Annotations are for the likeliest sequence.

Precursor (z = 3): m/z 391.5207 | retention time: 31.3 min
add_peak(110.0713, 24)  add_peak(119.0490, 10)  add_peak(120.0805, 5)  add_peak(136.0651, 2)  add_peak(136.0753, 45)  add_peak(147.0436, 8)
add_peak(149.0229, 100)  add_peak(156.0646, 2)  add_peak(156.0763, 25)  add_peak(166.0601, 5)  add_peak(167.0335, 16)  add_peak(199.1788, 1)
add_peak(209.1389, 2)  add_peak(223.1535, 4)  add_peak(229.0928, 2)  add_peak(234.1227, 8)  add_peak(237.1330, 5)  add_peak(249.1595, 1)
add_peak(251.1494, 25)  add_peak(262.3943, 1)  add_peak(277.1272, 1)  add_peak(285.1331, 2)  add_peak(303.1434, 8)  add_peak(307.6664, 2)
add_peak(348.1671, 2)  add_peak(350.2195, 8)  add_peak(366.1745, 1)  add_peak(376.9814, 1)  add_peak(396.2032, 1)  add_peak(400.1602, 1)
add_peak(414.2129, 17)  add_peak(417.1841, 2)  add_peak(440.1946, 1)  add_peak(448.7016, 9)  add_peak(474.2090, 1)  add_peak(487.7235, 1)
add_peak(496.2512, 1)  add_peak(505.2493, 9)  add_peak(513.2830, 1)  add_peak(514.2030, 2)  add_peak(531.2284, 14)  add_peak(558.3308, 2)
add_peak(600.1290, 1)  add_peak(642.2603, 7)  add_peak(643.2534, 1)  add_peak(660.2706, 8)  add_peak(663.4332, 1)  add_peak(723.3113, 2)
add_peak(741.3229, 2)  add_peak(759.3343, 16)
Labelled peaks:
ion	m/z
Imm-Y	136.0753
int LH	251.1494
y1	156.0763
Imm-H	110.0713
b3	414.2129
y7	759.3343
y5	531.2284
y9^2	505.2493
y8^2	448.7016
y6	660.2706
y2	303.1434
int LHV	350.2195
y6-H2O	642.2603
Imm-F	120.0805
int HV	237.1330
int LH-CO	223.1535
y4-NH3^2	229.0928
int HV-CO	209.1389
y7-H2O	741.3229
y5-NH3	514.2030
y2-H2O	285.1331
y3	417.1841
int HVE-H2O	348.1671
y8-NH3^2	440.1946
a2	249.1595
y6-NH3	643.2534
y4	474.2090
y3-NH3	400.1602
b4	513.2830
int HVE	366.1745
b3-H2O	396.2032
Sequences that fit:
#1 YLHVEGGNFH [very strong, 99%]
PTMs: none; Formula: C54H73N15O15; Monoisotopic mass: 1171.5411 Da; Matched intensity: 61%; Protein: Recombining binding protein suppressor of hairless (RBPJ, Q06330); Position in protein: 202-211; Neutral mass: 1171.540 Da

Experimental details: Organism: Homo sapiens. Fragment ions were generated by HCD.